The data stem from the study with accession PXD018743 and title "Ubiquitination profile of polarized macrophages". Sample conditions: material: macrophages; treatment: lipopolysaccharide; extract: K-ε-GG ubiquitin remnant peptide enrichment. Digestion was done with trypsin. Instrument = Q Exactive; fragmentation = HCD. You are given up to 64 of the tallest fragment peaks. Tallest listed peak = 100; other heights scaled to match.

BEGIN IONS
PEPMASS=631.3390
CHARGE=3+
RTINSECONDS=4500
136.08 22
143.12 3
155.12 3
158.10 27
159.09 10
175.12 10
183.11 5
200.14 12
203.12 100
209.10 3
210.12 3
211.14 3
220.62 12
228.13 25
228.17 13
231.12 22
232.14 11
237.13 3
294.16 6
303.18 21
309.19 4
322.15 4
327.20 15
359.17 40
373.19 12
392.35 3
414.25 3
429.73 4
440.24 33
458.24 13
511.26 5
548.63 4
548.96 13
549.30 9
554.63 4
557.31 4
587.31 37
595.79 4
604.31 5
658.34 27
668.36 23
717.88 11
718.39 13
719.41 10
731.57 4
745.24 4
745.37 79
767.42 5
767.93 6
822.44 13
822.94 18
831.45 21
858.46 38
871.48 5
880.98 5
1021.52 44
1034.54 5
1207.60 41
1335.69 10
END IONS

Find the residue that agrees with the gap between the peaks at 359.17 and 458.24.
For a gap of 99.07, the match is valine (V), with residue mass 99.07.

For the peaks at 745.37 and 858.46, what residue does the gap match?
The gap amounts to 113.09; the matching residue is leucine or isoleucine (L/I) at residue mass 113.08.

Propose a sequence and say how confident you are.
MVQVVKWYLSAFHAGR - 0.99

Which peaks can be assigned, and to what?
Imm-Y (136.08), Imm-W (159.09), y(1) (175.12), internal VQ-CO (200.14), a(2) (203.12), internal HA (209.10), y(4)^2 (220.62), internal VQ (228.13), internal VK (228.17), b(2) (231.12), y(2) (232.14), y(5)^2 (294.16), y(3) (303.18), internal VQV (327.20), b(3) (359.17), y(7)^2 (373.19), internal VKW (414.25), y(8)^2 (429.73), y(4) (440.24), b(4) (458.24), y(9)^2 (511.26), y(14)^3 (554.63), b(5) (557.31), y(5) (587.31), y(10)-NH3^2 (595.79), y(10)^2 (604.31), y(6) (658.34), y(11)^2 (668.36), y(12)^2 (717.88), y(12)^2 M+1 (718.39), y(7) (745.37), y(13)^2 (767.42), y(13)^2 M+1 (767.93), y(14)-NH3^2 (822.94), y(14)^2 (831.45), y(8) (858.46), b(7) (871.48), y(15)^2 (880.98), y(9) (1021.52), b(8) (1034.54), y(10) (1207.60), y(11) (1335.69)